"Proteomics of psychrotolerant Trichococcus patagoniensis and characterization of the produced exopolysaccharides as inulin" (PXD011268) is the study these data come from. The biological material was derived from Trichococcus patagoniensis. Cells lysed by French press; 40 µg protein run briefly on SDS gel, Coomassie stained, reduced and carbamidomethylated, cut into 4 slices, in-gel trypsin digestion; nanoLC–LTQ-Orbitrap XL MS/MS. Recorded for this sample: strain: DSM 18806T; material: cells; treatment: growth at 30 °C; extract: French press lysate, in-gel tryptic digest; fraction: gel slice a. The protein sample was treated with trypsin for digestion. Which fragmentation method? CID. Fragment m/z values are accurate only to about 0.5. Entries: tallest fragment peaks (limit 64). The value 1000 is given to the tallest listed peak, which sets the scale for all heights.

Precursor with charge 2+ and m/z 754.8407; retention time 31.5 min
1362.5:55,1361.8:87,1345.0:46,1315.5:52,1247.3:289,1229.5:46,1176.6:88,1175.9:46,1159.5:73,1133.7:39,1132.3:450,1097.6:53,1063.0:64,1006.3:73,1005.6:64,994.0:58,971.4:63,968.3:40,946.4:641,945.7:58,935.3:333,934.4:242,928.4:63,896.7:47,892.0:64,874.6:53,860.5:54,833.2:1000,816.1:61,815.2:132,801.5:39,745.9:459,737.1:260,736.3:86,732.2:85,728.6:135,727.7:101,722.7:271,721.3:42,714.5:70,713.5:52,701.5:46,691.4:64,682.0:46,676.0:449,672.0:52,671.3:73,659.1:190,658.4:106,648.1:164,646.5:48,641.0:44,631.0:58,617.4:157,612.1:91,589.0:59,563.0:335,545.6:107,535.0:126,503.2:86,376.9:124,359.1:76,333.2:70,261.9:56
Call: M(+15.99)NDWLSENGLGEK
Estimated confidence: high
Mods: oxidation on M1
Explained intensity: 59%
Source protein: Leucine--tRNA ligase (leuS, A0A2T5IKM5)
Location: 394-406
Taxon: Trichococcus patagoniensis
Neutral mass: 1507.667 Da
Ion assignments: 261.9 (b2) | 333.2 (y3) | 359.1 (b3-H2O) | 376.9 (b3) | 503.2 (y5) | 535.0 (a4) | 563.0 (b4) | 617.4 (y6) | 648.1 (a5) | 659.1 (b5-NH3) | 676.0 (b5) | 745.9 (precursor-H2O 2+) | 815.2 (y8-H2O) | 833.2 (y8) | 892.0 (b7) | 928.4 (y9-H2O) | 946.4 (y9) | 1006.3 (b8) | 1132.3 (y10) | 1229.5 (y11-H2O) | 1247.3 (y11) | 1362.5 (b12)